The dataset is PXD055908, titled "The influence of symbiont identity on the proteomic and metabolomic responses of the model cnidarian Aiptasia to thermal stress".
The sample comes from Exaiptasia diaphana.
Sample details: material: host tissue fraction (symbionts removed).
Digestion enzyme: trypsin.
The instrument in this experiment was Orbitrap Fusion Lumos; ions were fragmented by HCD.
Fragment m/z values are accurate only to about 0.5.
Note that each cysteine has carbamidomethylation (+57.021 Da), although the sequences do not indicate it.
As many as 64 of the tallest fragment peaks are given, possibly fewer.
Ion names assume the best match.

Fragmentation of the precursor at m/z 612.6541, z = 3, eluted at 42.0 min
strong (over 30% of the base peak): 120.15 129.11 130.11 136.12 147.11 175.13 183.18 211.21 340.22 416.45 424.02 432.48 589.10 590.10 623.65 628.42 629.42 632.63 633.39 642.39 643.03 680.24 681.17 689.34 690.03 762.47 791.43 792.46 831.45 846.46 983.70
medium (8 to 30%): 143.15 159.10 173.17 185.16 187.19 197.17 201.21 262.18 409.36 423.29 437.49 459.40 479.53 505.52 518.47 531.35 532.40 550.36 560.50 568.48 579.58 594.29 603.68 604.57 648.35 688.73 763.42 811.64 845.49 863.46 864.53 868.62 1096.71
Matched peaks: y1 = 175.13; y2 = 262.18; y4 = 505.52; y8 = 831.45; y8(2+) = 416.45; y11(2+) = 594.29; y12(2+) = 642.39
Peptide call: GGVPLEPIIEPDGGKDSR 0.99
Modified residues: none | Molecular formula: C79H130N22O28 | Intensity explained: 11% | Backbone bonds with an ion: 6 of 17 | Residues whose order the peaks leave open: G1-E6, I8-E10, P11-G14, K15-D16